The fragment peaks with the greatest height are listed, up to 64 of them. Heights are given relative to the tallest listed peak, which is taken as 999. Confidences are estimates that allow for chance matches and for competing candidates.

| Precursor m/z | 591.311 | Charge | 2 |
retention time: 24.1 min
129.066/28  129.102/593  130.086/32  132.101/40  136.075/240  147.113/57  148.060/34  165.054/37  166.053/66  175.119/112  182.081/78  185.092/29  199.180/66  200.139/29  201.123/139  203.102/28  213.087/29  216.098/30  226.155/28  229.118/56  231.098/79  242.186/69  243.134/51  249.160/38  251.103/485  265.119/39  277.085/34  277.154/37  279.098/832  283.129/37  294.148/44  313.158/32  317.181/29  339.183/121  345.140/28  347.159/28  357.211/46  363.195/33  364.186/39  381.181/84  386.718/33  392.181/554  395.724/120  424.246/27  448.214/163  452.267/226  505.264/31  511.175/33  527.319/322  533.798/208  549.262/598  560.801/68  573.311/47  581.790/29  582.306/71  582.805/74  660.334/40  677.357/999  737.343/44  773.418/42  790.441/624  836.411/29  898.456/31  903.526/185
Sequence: DYLIKTGSER (75%) or DYLLKTGSER (20%)
Fragment assignments (best match):
- y6, 677.357
- b2, 279.098
- y7, 790.441
- y5, 549.262
- b3, 392.181
- a2, 251.103
- immonium Y, 136.075
- y8++, 452.267
- y9++, 533.798
- y8, 903.526
- y4, 448.214
- y6++, 339.183
- y7++, 395.724
- y1, 175.119
- precursor-H2O++ iso1, 582.805
- precursor-H2O++, 582.306
- int IK, 242.186
- b7-H2O, 773.418
- y6-NH3, 660.334
- a3, 364.186
- int YL-CO, 249.160
- int YL, 277.154
- y7-H2O++, 386.718
- b4, 505.264
- b5++, 317.181

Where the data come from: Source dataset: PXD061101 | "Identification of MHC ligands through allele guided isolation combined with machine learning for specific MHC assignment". organism=Homo sapiens. Recorded for this sample: strain: LP-1; material: cell line MHC class I immunopeptides; extract: 35% acetonitrile C18 elution. These peptides were analyzed without prior protease digestion. Measured on Q Exactive (HCD).